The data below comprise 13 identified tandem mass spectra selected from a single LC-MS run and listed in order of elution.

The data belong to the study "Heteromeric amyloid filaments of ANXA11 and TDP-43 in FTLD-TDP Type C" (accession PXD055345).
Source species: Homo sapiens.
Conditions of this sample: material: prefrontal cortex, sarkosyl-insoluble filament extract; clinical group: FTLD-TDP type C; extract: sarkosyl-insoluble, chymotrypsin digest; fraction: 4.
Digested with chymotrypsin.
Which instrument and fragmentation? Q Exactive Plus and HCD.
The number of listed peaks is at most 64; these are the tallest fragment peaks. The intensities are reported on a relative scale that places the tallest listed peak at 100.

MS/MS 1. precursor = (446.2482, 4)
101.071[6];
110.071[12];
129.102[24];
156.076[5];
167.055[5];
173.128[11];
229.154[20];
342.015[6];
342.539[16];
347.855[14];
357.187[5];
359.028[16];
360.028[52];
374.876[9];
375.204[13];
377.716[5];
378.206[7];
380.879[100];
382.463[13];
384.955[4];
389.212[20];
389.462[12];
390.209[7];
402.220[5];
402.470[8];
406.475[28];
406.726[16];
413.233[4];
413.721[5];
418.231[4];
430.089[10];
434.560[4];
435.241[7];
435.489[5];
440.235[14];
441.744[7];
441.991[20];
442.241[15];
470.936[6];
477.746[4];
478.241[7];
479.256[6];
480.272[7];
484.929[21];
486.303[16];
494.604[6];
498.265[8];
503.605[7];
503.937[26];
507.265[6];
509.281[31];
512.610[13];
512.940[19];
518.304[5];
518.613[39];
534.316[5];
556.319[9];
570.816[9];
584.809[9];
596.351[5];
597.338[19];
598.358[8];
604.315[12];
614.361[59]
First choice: DNRSNKRTPVQRTPL
Probability: 0.99
Could also be: none
What each peak is: {"y2": 229.15, "y4": 486.30, "y5": 614.36, "y9 2+": 534.32, "y13 3+": 518.30, "y14 3+": 556.32, "b9 3+": 357.19, "b10 2+": 584.81, "b10 3+": 390.21, "b12 3+": 484.93, "b13 3+": 518.61, "y5-H2O": 596.35, "y5-NH3": 597.34, "b8-H2O 2+": 477.75, "b8-NH3 2+": 478.24, "p-H2O 4+": 441.74, "p-NH3 4+": 441.99, "Q immonium": 101.07, "p-NH3 4+ iso1": 442.24}

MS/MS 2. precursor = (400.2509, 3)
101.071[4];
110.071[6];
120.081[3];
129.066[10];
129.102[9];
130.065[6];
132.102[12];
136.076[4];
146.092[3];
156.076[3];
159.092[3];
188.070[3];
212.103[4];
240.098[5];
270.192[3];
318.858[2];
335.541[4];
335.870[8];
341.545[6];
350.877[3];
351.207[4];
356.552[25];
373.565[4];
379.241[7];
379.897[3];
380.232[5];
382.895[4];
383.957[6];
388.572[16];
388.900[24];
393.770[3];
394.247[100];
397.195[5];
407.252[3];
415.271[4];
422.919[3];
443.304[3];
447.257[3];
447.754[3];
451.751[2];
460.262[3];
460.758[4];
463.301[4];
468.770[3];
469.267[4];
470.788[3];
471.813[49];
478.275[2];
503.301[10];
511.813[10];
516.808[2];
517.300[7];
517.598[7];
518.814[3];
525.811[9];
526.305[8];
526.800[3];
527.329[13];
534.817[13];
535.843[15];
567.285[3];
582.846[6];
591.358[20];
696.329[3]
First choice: QQGVRKRTLL
Probability: 0.99
Could also be: none
What each peak is: {"y1": 132.10, "y6 2+": 393.77, "y7 2+": 443.30, "y8 2+": 471.81, "y9 2+": 535.84, "y8-NH3 2+": 463.30, "y9-NH3 2+": 527.33, "b2-NH3": 240.10, "b8-NH3 2+": 469.27, "b9-NH3 2+": 525.81, "a1": 101.07, "p-H2O 3+": 394.25}

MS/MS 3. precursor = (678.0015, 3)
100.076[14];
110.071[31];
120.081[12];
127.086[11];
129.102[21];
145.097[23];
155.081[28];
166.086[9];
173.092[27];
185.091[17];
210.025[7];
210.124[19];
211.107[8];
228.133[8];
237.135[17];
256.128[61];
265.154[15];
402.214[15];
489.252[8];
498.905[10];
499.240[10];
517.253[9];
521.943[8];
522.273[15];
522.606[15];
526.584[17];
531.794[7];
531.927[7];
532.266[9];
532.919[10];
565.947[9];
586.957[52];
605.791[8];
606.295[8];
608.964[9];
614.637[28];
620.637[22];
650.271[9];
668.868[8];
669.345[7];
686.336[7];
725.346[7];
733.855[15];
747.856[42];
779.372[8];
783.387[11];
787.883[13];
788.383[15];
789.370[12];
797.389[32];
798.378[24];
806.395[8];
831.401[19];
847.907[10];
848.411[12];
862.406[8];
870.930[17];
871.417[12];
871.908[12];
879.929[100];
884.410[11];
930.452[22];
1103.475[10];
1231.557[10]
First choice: ATTPSSQKKDTSNHFHVF
Probability: 0.99
Could also be: none
What each peak is: {"y1": 166.09, "y2": 265.15, "y3": 402.21, "y5": 686.34, "y9": 1103.48, "y13 2+": 787.88, "y14 2+": 831.40, "y15 2+": 879.93, "y15 3+": 586.96, "y16 2+": 930.45, "y16 3+": 620.64, "b2": 173.09, "b16 2+": 884.41, "y13-NH3 2+": 779.37, "y15-H2O 2+": 870.93, "y15-NH3 2+": 871.42, "b2-H2O": 155.08, "b3-H2O": 256.13, "b8-H2O": 783.39, "b14-NH3 2+": 733.86, "a2": 145.10, "internal PS": 185.09, "internal HV": 237.14, "H immonium": 110.07, "F immonium": 120.08, "y13 2+ iso1": 788.38}

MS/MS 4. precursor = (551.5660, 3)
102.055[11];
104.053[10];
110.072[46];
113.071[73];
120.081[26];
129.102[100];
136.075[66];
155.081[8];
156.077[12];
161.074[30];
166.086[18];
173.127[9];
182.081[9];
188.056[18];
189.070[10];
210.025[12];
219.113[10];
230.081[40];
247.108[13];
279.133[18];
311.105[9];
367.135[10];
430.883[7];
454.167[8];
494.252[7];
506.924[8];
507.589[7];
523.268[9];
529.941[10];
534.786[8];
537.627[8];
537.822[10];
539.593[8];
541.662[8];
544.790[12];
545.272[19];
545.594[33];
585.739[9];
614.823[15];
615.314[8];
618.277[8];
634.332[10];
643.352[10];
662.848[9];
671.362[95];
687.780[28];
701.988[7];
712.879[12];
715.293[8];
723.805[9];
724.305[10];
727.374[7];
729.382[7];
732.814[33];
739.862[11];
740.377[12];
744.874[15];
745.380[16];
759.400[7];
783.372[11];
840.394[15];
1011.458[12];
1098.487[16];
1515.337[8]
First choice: GMDNHSGGGGGSRFGPY
Probability: 0.99
Could also be: none
What each peak is: {"y1": 182.08, "y2": 279.13, "y7": 783.37, "y8": 840.39, "y11": 1011.46, "y12": 1098.49, "y13 2+": 618.28, "y15 2+": 732.81, "b2": 189.07, "b13 2+": 585.74, "b15 2+": 687.78, "y15-H2O 2+": 723.81, "y15-NH3 2+": 724.31, "a2": 161.07, "internal DNH": 367.14, "internal DNHS": 454.17, "M immonium": 104.05, "H immonium": 110.07, "F immonium": 120.08, "Y immonium": 136.08}

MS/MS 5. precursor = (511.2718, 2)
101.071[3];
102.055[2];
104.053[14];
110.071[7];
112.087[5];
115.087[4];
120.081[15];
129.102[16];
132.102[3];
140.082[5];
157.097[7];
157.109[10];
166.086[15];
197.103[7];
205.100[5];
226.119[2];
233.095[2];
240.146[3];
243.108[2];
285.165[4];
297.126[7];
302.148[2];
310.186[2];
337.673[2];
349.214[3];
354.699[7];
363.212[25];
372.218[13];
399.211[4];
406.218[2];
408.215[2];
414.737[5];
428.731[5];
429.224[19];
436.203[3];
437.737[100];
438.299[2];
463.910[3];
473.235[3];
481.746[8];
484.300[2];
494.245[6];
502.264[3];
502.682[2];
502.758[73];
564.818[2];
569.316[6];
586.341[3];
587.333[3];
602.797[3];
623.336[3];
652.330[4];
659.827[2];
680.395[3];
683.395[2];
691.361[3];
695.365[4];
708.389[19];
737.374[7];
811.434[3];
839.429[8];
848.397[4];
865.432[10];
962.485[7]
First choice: RQNLGRMF
Probability: 0.99
Could also be: none
What each peak is: {"y1": 166.09, "y2": 297.13, "y5": 623.34, "y6": 737.37, "y7": 865.43, "b2": 285.17, "b3": 399.21, "b5": 569.32, "b6 2+": 363.21, "b7 2+": 428.73, "y3-NH3": 436.20, "y7-NH3": 848.40, "b6-NH3": 708.39, "b6-NH3 2+": 354.70, "b7-NH3": 839.43, "p-H2O 2+": 502.26, "p-NH3 2+": 502.76, "internal QN": 243.11, "Q immonium": 101.07, "M immonium": 104.05, "R-NH3 immonium": 112.09, "F immonium": 120.08}

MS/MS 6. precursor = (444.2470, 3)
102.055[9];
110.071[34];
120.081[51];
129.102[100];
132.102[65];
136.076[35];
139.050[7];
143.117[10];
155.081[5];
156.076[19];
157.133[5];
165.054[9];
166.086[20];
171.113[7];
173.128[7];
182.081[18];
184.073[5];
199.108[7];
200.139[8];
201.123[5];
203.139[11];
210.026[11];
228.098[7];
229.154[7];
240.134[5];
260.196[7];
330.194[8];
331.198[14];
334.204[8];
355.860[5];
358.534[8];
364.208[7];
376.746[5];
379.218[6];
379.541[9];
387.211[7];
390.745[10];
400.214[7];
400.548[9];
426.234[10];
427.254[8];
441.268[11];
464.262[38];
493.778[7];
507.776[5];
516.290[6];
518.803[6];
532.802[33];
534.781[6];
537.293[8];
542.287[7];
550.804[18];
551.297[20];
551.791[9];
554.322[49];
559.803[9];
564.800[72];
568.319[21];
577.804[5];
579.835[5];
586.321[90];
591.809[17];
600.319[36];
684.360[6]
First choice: RGLSPRLM(ox)SNAL
Probability: 0.99
Could also be: none
What each peak is: {"y1": 132.10, "y2": 203.14, "b6 2+": 334.20, "b7 2+": 390.75, "b8 2+": 464.26, "b9 2+": 507.78, "b10 2+": 564.80, "b11 2+": 600.32, "b11-NH3 2+": 591.81}

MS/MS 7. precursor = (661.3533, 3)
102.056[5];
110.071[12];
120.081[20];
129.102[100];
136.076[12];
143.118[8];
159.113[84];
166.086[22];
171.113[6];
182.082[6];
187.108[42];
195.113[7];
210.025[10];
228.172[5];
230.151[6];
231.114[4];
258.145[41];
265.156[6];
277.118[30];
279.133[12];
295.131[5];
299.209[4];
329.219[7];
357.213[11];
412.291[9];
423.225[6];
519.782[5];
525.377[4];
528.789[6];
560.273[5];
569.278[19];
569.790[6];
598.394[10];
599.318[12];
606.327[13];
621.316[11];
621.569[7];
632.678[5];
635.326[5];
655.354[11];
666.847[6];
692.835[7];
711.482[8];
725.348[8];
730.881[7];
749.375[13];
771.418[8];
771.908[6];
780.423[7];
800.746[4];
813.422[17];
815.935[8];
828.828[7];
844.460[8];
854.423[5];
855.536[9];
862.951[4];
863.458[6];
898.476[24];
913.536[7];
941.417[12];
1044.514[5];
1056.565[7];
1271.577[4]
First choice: SVAVKILSDKSESNTKEF
Probability: 0.99
Could also be: none
What each peak is: {"y1": 166.09, "y2": 295.13, "y3": 423.23, "y6": 725.35, "y8": 941.42, "y11": 1271.58, "y12 2+": 692.84, "y13 2+": 749.38, "y14 2+": 813.42, "y15 2+": 862.95, "y16 2+": 898.48, "y16 3+": 599.32, "b2": 187.11, "b3": 258.15, "b4": 357.21, "b6": 598.39, "b7": 711.48, "b9": 913.54, "b15 2+": 780.42, "b16 2+": 844.46, "y2-H2O": 277.12, "b15-H2O 2+": 771.42, "b15-NH3 2+": 771.91, "a2": 159.11, "a3": 230.15, "a4": 329.22, "p-H2O 3+": 655.35, "internal VA-CO": 143.12, "internal VA": 171.11, "internal VK": 228.17, "internal AVK": 299.21, "internal AVKI": 412.29, "E immonium": 102.06, "F immonium": 120.08, "y15 2+ iso1": 863.46}

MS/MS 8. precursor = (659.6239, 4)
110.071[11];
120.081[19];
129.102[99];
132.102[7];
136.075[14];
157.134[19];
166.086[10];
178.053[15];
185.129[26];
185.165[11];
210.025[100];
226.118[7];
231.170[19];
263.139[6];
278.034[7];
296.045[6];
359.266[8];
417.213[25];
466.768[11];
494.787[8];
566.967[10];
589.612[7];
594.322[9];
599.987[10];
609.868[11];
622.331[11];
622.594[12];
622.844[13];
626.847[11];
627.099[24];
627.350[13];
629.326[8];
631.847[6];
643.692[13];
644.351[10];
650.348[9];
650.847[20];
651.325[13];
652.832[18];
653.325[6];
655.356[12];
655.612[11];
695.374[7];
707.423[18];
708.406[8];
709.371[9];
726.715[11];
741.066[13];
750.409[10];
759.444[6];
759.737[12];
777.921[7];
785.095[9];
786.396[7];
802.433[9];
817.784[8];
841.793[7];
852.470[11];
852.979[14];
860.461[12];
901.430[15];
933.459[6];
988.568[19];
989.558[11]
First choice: IAVKAHSPQGEGEIPLHRGEAVKVL
Probability: 0.90
Could also be: none
What each peak is: {"y1": 132.10, "y2": 231.17, "y3": 359.27, "y11 2+": 609.87, "y14 2+": 759.44, "y16 2+": 852.47, "y18 3+": 643.69, "y23 3+": 817.78, "b2": 185.13, "b7": 707.42, "b9 2+": 466.77, "b10": 989.56, "b13 2+": 652.83, "b14 2+": 709.37, "b21 3+": 726.72, "b22 3+": 759.74, "b23 3+": 802.43, "a2": 157.13, "p-NH3 4+": 655.36, "H immonium": 110.07, "p-NH3 4+ iso1": 655.61, "y16 2+ iso1": 852.98}

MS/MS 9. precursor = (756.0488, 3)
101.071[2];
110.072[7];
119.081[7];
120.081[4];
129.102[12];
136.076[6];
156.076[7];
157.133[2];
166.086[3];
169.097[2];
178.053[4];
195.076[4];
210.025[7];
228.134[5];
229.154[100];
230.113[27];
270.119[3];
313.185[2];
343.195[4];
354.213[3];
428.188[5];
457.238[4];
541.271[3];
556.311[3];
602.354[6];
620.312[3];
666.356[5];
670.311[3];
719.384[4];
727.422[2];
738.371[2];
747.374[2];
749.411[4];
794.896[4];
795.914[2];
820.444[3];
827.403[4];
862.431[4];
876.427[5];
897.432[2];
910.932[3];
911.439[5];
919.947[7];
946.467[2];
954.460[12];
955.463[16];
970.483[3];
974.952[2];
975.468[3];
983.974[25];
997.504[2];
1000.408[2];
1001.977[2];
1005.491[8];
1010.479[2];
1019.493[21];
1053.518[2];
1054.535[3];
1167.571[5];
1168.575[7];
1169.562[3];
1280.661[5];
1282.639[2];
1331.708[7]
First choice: AGPGVTHVIVREDPC(cam)YSAGAPL
Probability: 0.90
Could also be: none
What each peak is: {"y2": 229.15, "b7": 620.31, "b8": 719.38, "b13": 1331.71, "b13 2+": 666.36, "b15 2+": 794.90, "b16 2+": 876.43, "b17 2+": 919.95, "b18 2+": 955.46, "b19 2+": 983.97, "b20 2+": 1019.49, "b17-H2O 2+": 910.93, "b17-NH3 2+": 911.44, "b19-NH3 2+": 975.47, "b20-H2O 2+": 1010.48, "a2": 101.07, "internal AP": 169.10, "H immonium": 110.07, "Y immonium": 136.08}

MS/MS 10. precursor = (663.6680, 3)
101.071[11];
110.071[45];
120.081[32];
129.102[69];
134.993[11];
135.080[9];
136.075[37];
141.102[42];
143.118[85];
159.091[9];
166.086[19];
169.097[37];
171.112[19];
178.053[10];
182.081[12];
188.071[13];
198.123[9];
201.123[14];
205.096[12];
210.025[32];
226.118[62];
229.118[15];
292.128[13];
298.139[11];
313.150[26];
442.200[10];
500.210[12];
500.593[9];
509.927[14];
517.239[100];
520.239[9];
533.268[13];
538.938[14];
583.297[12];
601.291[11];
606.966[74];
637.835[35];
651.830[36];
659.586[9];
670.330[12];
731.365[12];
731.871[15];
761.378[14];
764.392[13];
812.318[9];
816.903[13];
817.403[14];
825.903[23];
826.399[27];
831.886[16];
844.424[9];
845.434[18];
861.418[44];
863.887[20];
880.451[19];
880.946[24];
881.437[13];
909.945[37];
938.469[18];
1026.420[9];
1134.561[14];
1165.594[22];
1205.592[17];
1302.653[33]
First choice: GLPAENAAVERNLHPQSW
Probability: 0.90
Could also be: none
What each peak is: {"y1": 205.10, "y2": 292.13, "y4": 517.24, "y13 2+": 761.38, "y14 2+": 825.90, "y15 2+": 861.42, "y16 2+": 909.95, "y16 3+": 606.97, "b2": 171.11, "y4-NH3": 500.21, "b12-NH3": 1205.59, "a2": 143.12, "internal PAE": 298.14, "internal PQS": 313.15, "Q immonium": 101.07, "H immonium": 110.07, "W immonium": 159.09, "y14 2+ iso1": 826.40}

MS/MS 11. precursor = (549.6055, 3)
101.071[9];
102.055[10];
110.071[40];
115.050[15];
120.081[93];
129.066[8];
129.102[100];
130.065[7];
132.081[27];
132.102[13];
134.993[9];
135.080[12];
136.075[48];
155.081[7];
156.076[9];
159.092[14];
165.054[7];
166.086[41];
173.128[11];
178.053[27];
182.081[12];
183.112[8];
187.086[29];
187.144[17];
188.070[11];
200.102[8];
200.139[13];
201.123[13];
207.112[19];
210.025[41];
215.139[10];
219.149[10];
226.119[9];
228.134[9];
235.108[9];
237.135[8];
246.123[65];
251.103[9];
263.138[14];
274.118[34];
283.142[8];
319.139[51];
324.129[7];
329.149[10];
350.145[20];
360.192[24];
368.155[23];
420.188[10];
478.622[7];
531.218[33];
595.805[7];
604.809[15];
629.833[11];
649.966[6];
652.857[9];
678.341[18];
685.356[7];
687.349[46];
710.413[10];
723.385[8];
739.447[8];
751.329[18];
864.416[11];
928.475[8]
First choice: SWDTTKKDLKDYF
Probability: 0.99
Could also be: none
What each peak is: {"y1": 166.09, "y2": 329.15, "y5": 685.36, "y7": 928.48, "y10 2+": 629.83, "y11 2+": 687.35, "b2": 274.12, "y11-H2O 2+": 678.34, "a2": 246.12, "F immonium": 120.08, "Y immonium": 136.08, "W immonium": 159.09}

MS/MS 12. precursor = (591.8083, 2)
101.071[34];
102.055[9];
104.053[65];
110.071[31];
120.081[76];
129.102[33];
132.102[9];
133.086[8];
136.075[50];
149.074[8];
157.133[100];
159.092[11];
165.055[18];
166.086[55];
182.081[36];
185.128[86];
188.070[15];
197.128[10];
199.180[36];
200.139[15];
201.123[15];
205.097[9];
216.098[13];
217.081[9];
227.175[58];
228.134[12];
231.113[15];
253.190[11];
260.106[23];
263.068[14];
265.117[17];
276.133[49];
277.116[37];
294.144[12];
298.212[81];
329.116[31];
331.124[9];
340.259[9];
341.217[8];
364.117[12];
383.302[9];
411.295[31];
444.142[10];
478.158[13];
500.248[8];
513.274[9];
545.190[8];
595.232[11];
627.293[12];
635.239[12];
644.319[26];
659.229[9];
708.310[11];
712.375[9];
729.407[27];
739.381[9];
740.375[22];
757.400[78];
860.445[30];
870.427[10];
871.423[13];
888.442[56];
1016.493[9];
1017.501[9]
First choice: AIILLNTDM(ox)Y
Probability: 0.99
Could also be: none
What each peak is: {"y1": 182.08, "y2": 329.12, "y3": 444.14, "y4": 545.19, "y5": 659.23, "b2": 185.13, "b3": 298.21, "b4": 411.30, "y2-CH4SO": 265.12, "y5-CH4SO": 595.23, "a2": 157.13, "a4": 383.30, "internal NTD": 331.12, "internal IIL": 340.26, "internal LLN": 341.22, "internal TDM(ox)": 364.12, "internal NTDM(ox)": 478.16, "M immonium": 104.05, "Y immonium": 136.08}

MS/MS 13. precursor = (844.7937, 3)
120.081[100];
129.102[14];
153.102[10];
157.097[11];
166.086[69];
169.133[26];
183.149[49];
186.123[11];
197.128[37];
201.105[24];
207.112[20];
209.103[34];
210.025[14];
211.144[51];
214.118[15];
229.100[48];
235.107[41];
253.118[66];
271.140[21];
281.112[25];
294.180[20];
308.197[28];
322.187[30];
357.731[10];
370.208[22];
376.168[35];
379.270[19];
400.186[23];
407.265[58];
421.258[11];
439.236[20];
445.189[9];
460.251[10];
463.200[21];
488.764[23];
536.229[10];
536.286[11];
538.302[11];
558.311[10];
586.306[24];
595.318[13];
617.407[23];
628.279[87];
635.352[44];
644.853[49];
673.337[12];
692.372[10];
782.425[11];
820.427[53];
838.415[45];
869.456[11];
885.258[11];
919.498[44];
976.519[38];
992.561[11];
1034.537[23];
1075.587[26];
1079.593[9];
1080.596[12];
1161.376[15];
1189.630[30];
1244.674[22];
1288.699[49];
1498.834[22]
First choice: AHLVDVGQVGVNVPIPVPLPMFSF
Probability: 0.99
Could also be: none
What each peak is: {"y1": 166.09, "y2": 253.12, "y3": 400.19, "y5": 628.28, "y7": 838.42, "y9": 1034.54, "y11": 1244.67, "b2": 209.10, "b3": 322.19, "b4": 421.26, "b5": 536.29, "b6": 635.35, "b7": 692.37, "b8": 820.43, "b9": 919.50, "b9 2+": 460.25, "b10": 976.52, "b10 2+": 488.76, "b11": 1075.59, "b11 2+": 538.30, "b12": 1189.63, "b12 2+": 595.32, "b13": 1288.70, "b13 2+": 644.85, "b15": 1498.83, "y2-H2O": 235.11, "internal VG-CO": 129.10, "internal VG": 157.10, "internal VP-CO": 169.13, "internal PI-CO": 183.15, "internal VN-CO": 186.12, "internal VP": 197.13, "internal PM-CO": 201.11, "internal PI": 211.14, "internal VN": 214.12, "internal PM": 229.10, "internal GVN": 271.14, "internal PVP": 294.18, "internal PIP": 308.20, "internal VGVN": 370.21, "internal PMF": 376.17, "internal VPIP": 407.27, "internal PLPM": 439.24, "internal PMFS": 463.20, "internal PLPMF": 586.31, "internal PLPMFS": 673.34, "F immonium": 120.08}